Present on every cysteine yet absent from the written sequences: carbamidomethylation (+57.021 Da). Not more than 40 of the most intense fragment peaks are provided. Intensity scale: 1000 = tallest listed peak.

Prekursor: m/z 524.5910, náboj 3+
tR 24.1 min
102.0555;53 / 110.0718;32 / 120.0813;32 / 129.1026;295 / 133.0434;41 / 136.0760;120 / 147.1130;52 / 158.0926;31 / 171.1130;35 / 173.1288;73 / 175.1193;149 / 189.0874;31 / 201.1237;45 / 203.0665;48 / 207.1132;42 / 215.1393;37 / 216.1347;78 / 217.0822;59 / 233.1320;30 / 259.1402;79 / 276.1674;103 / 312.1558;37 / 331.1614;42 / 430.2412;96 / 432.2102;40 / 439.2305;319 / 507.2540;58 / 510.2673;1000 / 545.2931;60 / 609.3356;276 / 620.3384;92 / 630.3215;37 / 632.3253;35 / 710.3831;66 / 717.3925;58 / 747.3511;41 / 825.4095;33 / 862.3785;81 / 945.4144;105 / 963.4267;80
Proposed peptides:
* SKDTLSDDTVAYTR, probability 99%
Chemical formula: C65H106N18O27; Theoretical neutral mass: 1570.7475 Da; Intensity explained: 76%; Bond coverage: 12 of 13; Observed mass: 1570.751 Da
Interpreted peaks:
136.0760 Y immonium
158.0926 y1-NH3
171.1130 internal VA
173.1288 internal LS-CO
175.1193 y1
189.0874 internal DT-CO
201.1237 internal LS
203.0665 internal SD
215.1393 internal TL
216.1347 b2
217.0822 internal DT
259.1402 y2-NH3
276.1674 y2
331.1614 b3
432.2102 b4
439.2305 y3
510.2673 y4
545.2931 b5
609.3356 y5
632.3253 b6
710.3831 y6
747.3511 b7
825.4095 y7
862.3785 b8
945.4144 b9-H2O
963.4267 b9

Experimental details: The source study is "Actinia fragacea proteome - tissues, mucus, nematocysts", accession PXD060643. Source species: Actinia fragacea. The sample: extract: SDT buffer protein extract, trypsin digest. Proteolytic enzyme: trypsin. These are HCD spectra acquired on Q Exactive HF.